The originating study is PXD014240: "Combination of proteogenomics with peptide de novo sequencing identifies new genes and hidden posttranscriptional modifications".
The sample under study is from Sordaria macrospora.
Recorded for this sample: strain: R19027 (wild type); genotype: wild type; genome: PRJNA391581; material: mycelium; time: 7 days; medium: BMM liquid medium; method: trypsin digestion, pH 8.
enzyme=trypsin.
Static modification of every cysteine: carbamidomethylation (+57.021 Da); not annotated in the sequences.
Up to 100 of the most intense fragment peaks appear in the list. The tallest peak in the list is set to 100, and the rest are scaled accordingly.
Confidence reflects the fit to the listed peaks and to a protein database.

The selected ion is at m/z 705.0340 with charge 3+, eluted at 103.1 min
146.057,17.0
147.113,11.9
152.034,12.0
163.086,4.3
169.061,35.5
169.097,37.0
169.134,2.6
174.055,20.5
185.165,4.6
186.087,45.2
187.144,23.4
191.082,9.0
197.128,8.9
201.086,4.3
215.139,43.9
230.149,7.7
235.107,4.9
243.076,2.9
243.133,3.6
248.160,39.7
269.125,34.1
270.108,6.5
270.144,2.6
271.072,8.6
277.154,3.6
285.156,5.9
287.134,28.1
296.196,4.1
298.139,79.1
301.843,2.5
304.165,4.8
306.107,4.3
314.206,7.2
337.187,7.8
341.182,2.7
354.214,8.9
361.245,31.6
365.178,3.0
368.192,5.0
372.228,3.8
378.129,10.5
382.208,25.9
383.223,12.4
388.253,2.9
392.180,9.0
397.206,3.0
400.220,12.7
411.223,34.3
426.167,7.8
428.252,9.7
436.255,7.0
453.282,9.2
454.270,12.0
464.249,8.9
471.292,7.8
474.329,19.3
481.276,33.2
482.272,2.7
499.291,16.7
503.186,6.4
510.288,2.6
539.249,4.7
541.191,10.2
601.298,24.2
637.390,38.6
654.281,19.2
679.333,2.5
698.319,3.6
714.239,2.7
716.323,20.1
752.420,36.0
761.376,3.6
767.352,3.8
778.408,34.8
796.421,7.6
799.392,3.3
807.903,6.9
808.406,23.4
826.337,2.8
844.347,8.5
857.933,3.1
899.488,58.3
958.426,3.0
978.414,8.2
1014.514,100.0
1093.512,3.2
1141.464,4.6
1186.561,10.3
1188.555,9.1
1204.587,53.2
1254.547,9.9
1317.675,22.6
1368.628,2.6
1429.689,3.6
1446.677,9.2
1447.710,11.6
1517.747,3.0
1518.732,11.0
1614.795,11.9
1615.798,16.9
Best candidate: GQTLVPAELW(kyn)DFDYLITK 0.90
Chemical formula: C99H149N21O30
Theoretical neutral mass: 2112.0779 Da
Precursor mass error: +1.1 ppm
Matched intensity: 76%
Bond coverage: 15 of 17
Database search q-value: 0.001
Fragment annotation: {"y1": 147.11, "y2": 248.16, "y3": 361.25, "y4": 474.33, "y5": 637.39, "y6": 752.42, "y7": 899.49, "y8": 1014.51, "y9": 1204.59, "y10": 1317.68, "y12": 1517.75, "y13": 1614.80, "y13²⁺": 807.90, "b2": 186.09, "b3": 287.13, "b4": 400.22, "b5": 499.29, "b8": 796.42, "y2-H2O": 230.15, "y11-NH3": 1429.69, "y13-NH3²⁺": 799.39, "b2-NH3": 169.06, "b3-H2O": 269.13, "b3-NH3": 270.11, "b4-H2O": 382.21, "b5-H2O": 481.28, "b8-H2O": 778.41, "a5": 471.29, "PA internal": 169.10, "VP-CO internal": 169.13, "TL-CO internal": 187.14, "VP internal": 197.13, "AE internal": 201.09, "TL internal": 215.14, "EL internal": 243.13, "YL internal": 277.15, "TLV-H2O internal": 296.20, "PAE internal": 298.14, "LW(kyn) internal": 304.17, "W(kyn)D internal": 306.11, "TLV internal": 314.21, "DFD internal": 378.13, "DYL internal": 392.18, "VPAE internal": 397.21, "PAEL internal": 411.22, "FDY internal": 426.17, "FDYL internal": 539.25, "DFDY internal": 541.19, "PAELW(kyn) internal": 601.30, "PAELW(kyn)D internal": 716.32, "y13 13C": 1615.80}